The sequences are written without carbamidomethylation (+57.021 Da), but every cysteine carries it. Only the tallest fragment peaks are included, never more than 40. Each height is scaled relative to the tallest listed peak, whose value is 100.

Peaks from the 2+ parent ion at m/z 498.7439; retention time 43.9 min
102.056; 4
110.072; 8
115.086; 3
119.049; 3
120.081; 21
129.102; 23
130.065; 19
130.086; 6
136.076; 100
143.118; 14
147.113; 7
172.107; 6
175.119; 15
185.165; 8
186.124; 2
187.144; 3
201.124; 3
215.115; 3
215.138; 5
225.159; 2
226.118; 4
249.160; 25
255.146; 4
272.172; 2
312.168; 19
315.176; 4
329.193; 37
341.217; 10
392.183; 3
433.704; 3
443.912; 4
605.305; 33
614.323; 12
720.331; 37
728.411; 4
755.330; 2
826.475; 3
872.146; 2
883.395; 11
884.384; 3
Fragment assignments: 102.056 [imm E], 120.081 [imm F], 136.076 [imm Y], 175.119 [y1], 215.115 [y2-NH3], 249.160 [a2], 312.168 [y3-NH3], 329.193 [y3], 392.183 [b3], 605.305 [y5], 720.331 [y6], 883.395 [y7]
Leading candidate: LYDFEPGR
How sure: confident
Modifications: none | Elemental formula: C46H65N11O14 | Bonds covered: 5 of 7 | Precursor neutral mass: 995.473 Da | Order not shown by the fragments: F4-E5, P6-G7

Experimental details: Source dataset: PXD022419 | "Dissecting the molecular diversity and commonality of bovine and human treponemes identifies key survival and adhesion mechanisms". Recorded for this sample: material: cell pellet. The proteins were cleaved with trypsin. Measured on Q Exactive.